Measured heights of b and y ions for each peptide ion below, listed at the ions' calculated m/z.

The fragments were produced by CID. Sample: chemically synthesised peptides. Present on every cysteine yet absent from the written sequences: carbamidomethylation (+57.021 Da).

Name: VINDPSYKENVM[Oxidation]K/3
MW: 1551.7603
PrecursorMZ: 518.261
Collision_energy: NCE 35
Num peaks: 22
213.160 87 b2
294.148 1 y2
318.655 1 y5^2+
327.203 11 b3
382.702 1 y6^2+
393.217 1 y3
442.230 83 b4
459.240 1 b8^2+
464.234 3 y7^2+
507.260 4 y4
539.282 1 b5
556.276 292 y9^2+
613.790 25 y10^2+
626.314 1 b6
630.317 1 b11^2+
636.302 2 y5
670.811 999 y11^2+
703.835 2 b12^2+
727.353 89 y12^2+
764.397 1 y6
789.378 1 b7
927.460 1 y7

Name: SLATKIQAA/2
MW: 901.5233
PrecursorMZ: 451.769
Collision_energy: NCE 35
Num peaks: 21
161.092 40 y2
201.123 469 b2
251.155 1 b5^2+
265.668 1 y5^2+
272.160 97 b3
289.151 14 y3
307.697 2 b6^2+
316.192 1 y6^2+
351.711 124 y7^2+
371.727 13 b7^2+
373.208 51 b4
402.235 31 y4
407.245 149 b8^2+
501.303 20 b5
530.330 57 y5
614.387 36 b6
631.377 205 y6
702.414 999 y7
742.446 113 b7
813.483 13 b8
815.499 1 y8

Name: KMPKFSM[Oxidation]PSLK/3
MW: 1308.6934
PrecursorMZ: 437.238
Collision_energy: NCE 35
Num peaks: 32
147.113 33 y1
174.118 1 y3^2+
179.101 1 b3^2+
222.644 3 y4^2+
243.149 69 b4^2+
260.143 33 b2
260.197 33 y2
296.162 3 y5^2+
316.683 51 b5^2+
339.678 10 y6^2+
347.229 4 y3
357.195 15 b3
360.199 4 b6^2+
413.212 42 y7^2+
444.282 43 y4
477.260 55 y8^2+
482.243 4 b8^2+
485.290 22 b4
525.759 999 b9^2+
525.786 999 y9^2+
582.301 104 b10^2+
591.307 473 y10^2+
591.317 473 y5
632.359 7 b5
678.349 33 y6
719.391 1 b6
825.417 59 y7
866.426 1 b7
953.512 6 y8
963.479 1 b8
1050.511 2 b9
1050.565 2 y9

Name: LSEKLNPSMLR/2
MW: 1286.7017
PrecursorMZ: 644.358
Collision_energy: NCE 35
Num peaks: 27
201.123 9 b2
286.176 3 b5^2+
288.203 31 y2
302.168 4 y5^2+
330.166 34 b3
343.198 3 b6^2+
359.189 6 y6^2+
419.243 35 y3
435.240 5 b8^2+
458.261 137 b4
479.779 385 y8^2+
506.276 45 y4
544.300 261 y9^2+
557.302 16 b10^2+
571.345 313 b5
587.816 241 y10^2+
603.328 919 y5
685.388 284 b6
717.371 999 y6
782.441 16 b7
830.455 912 y7
869.473 21 b8
958.550 112 y8
1000.513 35 b9
1087.593 50 y9
1113.597 66 b10
1174.625 8 y10

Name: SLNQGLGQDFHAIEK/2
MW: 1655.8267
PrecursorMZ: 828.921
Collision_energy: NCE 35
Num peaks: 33
276.155 116 y2
315.166 46 b3
389.239 229 y3
430.219 64 y7^2+
443.225 176 b4
460.277 244 y4
494.248 111 y8^2+
500.246 321 b5
579.301 113 y10^2+
597.336 204 y5
599.286 191 b11^2+
613.330 141 b6
670.352 78 b7
671.841 393 y12^2+
691.347 177 b13^2+
728.863 948 y13^2+
744.404 781 y6
755.868 392 b14^2+
785.405 532 y14^2+
798.410 554 b8
859.431 240 y7
913.437 182 b9
987.489 317 y8
1044.511 999 y9
1060.506 53 b10
1157.595 217 y10
1197.565 284 b11
1214.616 512 y11
1268.602 222 b12
1342.675 40 y12
1381.686 419 b13
1456.718 30 y13
1510.729 265 b14